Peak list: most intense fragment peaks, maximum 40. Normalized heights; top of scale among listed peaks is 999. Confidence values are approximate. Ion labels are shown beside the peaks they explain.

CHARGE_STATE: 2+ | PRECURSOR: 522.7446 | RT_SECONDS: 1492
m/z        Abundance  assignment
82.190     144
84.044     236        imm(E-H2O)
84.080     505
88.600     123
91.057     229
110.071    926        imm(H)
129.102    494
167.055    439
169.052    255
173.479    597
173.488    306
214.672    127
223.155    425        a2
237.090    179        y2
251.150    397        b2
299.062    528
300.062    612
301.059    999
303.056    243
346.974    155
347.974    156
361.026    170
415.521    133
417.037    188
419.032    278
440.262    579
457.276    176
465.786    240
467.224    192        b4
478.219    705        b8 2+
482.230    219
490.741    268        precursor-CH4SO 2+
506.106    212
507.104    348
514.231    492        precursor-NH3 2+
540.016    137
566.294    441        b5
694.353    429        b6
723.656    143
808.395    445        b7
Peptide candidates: {"HLSEVQNM(ox)A": "99%"}
Calculated monoisotopic mass: 1043.4706 Da | Mass error: +3.9 ppm | Intensity explained: 37% | Organism: Homo sapiens | Measured neutral mass: 1043.475 Da

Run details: Species sampled: Homo sapiens. Sample details: run type: fraction series; strain: SK-N-MC expressing HLA-A*02:01; material: cells; health: Ewing sarcoma; treatment: interferon gamma; dose: 100 IU/mL; time: 24 h; extract: HLA class I peptides (bb7.2 immunoprecipitation); fraction: 2. No enzymatic digestion preceded the measurement of these peptides. Measured on Orbitrap Fusion (HCD).